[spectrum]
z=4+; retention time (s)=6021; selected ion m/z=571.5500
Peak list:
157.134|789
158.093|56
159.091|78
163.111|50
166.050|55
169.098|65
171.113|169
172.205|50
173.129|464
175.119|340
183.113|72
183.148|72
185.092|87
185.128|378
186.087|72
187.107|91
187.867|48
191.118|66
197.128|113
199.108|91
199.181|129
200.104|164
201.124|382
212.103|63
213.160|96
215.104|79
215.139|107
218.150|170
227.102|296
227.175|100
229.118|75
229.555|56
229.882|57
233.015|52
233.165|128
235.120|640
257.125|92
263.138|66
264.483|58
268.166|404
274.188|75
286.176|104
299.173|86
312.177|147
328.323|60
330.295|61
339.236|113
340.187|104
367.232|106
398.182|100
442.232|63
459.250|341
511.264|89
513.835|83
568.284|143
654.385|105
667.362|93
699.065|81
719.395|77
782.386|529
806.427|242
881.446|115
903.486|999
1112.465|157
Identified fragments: 175.119 = y1, 312.177 = y2, 459.250 = y3, 719.395 = y5, 806.427 = y6, 903.486 = y7, 235.120 = b2, 398.182 = b3, 511.264 = b4, 568.284 = b5, 667.362 = b6, 782.386 = b7, 881.446 = b8, 158.093 = y1-NH3, 257.125 = internal AQG, 299.173 = internal VAQ, 340.187 = internal LEP
Assignment: PHYLGVDVAQGLEPSFLFHR at M+1 (0.90)
Chemical formula: C107H156N28O28; Bond coverage: 13 of 19; Taxon: Homo sapiens; Stretches of unproven order: P1-H2, A9-E13, F16-L17

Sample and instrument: The analysed material came from Homo sapiens. Sample details: material: cultured cells; fraction: HILIC fraction 8. Peptides were generated by digestion with trypsin. Precursors were fragmented using HCD.